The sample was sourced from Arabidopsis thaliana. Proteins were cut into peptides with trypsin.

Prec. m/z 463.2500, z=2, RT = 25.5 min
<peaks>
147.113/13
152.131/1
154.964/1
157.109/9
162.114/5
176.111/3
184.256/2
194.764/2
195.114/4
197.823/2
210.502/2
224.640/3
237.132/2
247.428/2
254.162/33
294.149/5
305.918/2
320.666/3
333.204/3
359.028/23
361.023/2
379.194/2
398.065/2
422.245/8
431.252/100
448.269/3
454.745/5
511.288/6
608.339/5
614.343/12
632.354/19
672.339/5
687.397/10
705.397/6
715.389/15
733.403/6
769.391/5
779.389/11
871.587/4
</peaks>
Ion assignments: y1+ (147.113) | y2+ (294.149) | y6+ (672.339) | y7+ (769.391) | b2+ (254.162) | b4+ (448.269) | b4++ (224.640) | b6+ (632.354) | b7+ (779.389) | y5-CH4SO+ (511.288) | y6-CH4SO+ (608.339) | y7-CH4SO+ (705.397) | b2-NH3+ (237.132) | b3-H2O+ (333.204) | b6-H2O+ (614.343) | b7-CH4SO+ (715.389) | parent-CH4SO++ (431.252)
Plausible peptides:
1) RPPPPSM[Oxidation]K (confident, 99%)
Mods: oxidation on M7; Precursor error: +0.4 ppm; Matched intensity: 71%; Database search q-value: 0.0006